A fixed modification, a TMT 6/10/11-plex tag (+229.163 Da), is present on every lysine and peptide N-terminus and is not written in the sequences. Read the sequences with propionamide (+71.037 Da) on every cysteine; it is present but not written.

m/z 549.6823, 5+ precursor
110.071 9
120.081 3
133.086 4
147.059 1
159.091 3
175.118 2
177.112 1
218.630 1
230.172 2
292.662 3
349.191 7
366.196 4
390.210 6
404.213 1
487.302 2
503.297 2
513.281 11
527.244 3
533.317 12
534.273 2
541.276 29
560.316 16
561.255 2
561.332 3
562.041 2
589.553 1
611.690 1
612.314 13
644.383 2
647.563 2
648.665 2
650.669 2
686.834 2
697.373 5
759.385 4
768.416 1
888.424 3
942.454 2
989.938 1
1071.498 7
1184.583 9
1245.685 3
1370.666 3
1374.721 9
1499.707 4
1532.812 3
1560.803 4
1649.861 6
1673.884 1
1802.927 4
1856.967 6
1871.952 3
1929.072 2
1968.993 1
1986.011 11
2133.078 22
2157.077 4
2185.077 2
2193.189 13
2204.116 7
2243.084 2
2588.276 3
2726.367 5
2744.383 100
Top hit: CHAFEKEWIECAHGIGGTR, probability 99%
Calculated mass: 2743.3729 Da; Error: +0.8 ppm; Backbone bonds with an ion: 16 of 18; Protein: NADH dehydrogenase [ubiquinone] iron-sulfur protein 5 (Ndufs5, Q99LY9); Neutral mass: 2743.375 Da
Peak assignments: 110.07 (imm(H)), 120.08 (imm(F)), 159.09 (imm(W)), 175.12 (y1), 230.17 (cleaved tag), 349.19 (y7(2+)), 390.21 (y4), 404.21 (b1), 503.30 (y5), 513.28 (a2), 527.24 (y10-18(2+)), 541.28 (b2), 560.32 (y6), 612.31 (b3), 697.37 (y7), 759.39 (b4), 768.42 (y8), 888.42 (b5), 942.45 (y9), 1071.50 (y10), 1184.58 (y11), 1245.69 (b6), 1370.67 (y12), 1374.72 (b7), 1499.71 (y13), 1532.81 (a8), 1560.80 (b8), 1673.88 (b9), 1802.93 (b10), 1856.97 (y14), 1968.99 (y15-17), 1986.01 (y15), 2133.08 (y16), 2157.08 (a13), 2185.08 (b13), 2204.12 (y17), 2744.38 (precursor)

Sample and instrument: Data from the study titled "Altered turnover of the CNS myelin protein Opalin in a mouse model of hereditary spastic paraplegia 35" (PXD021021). In terms of species, the sample is from Mus musculus. The study asks how loss of fatty acid 2-hydroxylase (FA2H), the cause of spastic paraplegia 35, changes the protein make-up of central nervous system myelin. Brain myelin from wild-type and FA2H knockout mice aged 6, 13 and 17 months was compared by TMT-labelled quantitative proteomics. Digested with trypsin. For these measurements the instrument was LTQ Orbitrap Velos. These are deconvoluted peaks, so an ion of higher charge, the precursor included, can appear at its 1+ m/z.